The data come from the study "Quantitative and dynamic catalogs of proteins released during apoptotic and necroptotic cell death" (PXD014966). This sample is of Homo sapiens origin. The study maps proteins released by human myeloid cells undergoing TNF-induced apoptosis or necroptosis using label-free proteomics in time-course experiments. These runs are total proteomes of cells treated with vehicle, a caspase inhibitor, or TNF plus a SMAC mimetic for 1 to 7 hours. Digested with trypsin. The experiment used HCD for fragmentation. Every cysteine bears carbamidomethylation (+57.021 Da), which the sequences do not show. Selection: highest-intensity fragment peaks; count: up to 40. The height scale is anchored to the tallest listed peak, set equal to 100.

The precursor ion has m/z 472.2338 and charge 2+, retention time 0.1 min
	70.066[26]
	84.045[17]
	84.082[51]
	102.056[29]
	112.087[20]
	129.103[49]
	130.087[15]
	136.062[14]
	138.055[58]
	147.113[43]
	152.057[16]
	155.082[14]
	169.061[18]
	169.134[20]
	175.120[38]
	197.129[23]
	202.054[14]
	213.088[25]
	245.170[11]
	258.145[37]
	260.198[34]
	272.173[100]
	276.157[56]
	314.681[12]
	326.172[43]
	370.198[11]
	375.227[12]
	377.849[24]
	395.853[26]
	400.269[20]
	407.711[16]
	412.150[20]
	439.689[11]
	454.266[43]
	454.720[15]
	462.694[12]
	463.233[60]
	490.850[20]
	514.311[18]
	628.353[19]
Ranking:
  EGENNKPR 99%
Chemical formula: C37H62N14O15; Calculated mass: 942.4519 Da; Matched intensity: 43%; Cleavages seen: 6 of 7; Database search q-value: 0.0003; Organism: Homo sapiens; Precursor neutral mass: 942.453 Da
Ions assigned: 272.17: y2; 463.23: prec-18^2; 84.08: imm K-17; 175.12: y1; 102.06: a1; 70.07: imm P; 400.27: y3; 412.15: b4-18; 112.09: imm R-17; 628.35: y5; 169.06: b2-18; 514.31: y4; 84.05: imm E-18; 407.71: y7^2; 314.68: y5^2; 370.20: y6-18^2